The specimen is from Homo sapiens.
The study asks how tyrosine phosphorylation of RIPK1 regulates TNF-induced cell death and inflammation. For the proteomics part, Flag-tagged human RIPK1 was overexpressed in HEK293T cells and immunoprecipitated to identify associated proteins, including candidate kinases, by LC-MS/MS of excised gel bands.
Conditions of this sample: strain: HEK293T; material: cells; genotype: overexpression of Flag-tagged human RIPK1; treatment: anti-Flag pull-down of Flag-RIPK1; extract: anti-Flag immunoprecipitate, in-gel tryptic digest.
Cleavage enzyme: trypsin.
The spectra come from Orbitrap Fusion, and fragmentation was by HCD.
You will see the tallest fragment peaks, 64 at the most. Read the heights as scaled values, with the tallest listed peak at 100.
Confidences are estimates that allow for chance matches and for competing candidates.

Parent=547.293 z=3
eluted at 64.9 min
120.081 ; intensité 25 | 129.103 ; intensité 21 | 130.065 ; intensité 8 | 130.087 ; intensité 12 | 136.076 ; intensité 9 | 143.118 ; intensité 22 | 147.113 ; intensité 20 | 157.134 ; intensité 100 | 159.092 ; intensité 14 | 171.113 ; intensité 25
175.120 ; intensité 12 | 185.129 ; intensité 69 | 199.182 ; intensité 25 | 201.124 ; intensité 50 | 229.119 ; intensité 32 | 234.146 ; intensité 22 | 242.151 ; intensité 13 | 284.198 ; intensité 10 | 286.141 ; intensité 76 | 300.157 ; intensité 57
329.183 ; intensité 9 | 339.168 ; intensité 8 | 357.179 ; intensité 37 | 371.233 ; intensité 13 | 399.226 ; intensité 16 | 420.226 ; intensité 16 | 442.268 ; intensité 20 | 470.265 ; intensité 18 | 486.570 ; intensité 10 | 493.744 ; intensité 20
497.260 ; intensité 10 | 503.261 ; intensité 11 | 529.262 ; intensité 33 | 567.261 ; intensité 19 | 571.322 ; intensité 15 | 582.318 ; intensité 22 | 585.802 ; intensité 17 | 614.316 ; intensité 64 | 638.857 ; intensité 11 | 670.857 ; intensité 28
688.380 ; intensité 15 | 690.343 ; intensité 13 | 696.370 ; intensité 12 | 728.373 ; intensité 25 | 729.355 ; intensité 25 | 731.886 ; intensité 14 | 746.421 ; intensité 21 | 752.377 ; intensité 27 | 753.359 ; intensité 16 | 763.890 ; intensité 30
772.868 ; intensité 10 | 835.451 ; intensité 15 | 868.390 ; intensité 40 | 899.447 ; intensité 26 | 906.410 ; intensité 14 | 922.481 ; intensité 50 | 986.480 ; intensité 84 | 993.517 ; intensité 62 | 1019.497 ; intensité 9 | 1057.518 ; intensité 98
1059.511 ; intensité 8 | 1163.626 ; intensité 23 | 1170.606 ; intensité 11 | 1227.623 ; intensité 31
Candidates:
- IADLGLASFK(cam)M(ox)WSK: 75%
Neutral mass: 1638.857 Da
Marked peaks: immonium F (120.081) | y1-H2O (129.103) | y1-NH3 (130.087) | internal LG-CO (143.118) | y1 (147.113) | a2 (157.134) | immonium W (159.092) | internal LG (171.113) | b2 (185.129) | internal DL-CO (201.124) | internal DL (229.119) | y2 (234.146) | internal GLA (242.151) | internal LGL (284.198) | internal DLG (286.141) | b3 (300.157) | internal GLAS (329.183) | internal ADLG (357.179) | internal DLGL (399.226) | y3 (420.226) | a5 (442.268) | b5 (470.265) | y7++ (493.744) | y8-CH4SO++ (497.260) | y4-CH4SO (503.261) | y8++ (529.262) | y4 (567.261) | y10-CH4SO++ (582.318) | y9++ (585.802) | y10++ (614.316) | y11-CH4SO++ (638.857) | y11++ (670.857) | y5-CH4SO (688.380) | y12-CH4SO++ (696.370) | y12++ (728.373) | y13-CH4SO++ (731.886) | y5 (752.377) | y13++ (763.890) | y6-CH4SO (835.451) | y6 (899.447) | y7-CH4SO (922.481) | y7 (986.480) | y8-CH4SO (993.517) | y8 (1057.518) | y10-CH4SO (1163.626) | y9 (1170.606) | y10 (1227.623)